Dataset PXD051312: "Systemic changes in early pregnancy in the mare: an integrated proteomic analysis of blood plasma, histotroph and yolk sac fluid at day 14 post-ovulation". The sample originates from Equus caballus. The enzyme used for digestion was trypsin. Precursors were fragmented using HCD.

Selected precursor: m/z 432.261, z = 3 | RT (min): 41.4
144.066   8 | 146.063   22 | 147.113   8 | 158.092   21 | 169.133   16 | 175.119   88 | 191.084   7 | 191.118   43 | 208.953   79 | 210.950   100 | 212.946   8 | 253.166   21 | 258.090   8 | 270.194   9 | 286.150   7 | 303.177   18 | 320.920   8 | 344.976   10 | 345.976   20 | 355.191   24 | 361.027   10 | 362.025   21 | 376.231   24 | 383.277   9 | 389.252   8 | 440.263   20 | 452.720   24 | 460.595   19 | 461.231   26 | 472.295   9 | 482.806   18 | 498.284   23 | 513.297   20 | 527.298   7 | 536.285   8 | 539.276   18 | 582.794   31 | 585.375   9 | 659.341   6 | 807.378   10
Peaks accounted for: y1+ +R at 175.119 | y2+ +Q at 303.177 | y5+ +DQI at 659.341 | y8++ +LPR at 513.297 | b2+ +LR at 270.194 | b3+ +L at 383.277 | b6++ +PRD at 376.231 | b7++ +Q at 440.263 | y1-NH3+ at 158.092 | y2-NH3+ at 286.150 | y4-NH3+ at 527.298 | b2-NH3+ at 253.166
Ranked matches: {"LRLPRDQIQR": "almost certain"}
Mods: none
Chemical formula: C55H99N21O15
Monoisotopic mass: 1293.7630 Da
Matched intensity: 30%
Backbone bonds with an ion: 7 of 9
Protein: Myosin heavy chain 14 (MYH14, A0A9L0STC4)
Location: 167-176
Neutral mass: 1293.761 Da
Residues whose order the peaks leave open: L1-R2, P4-R5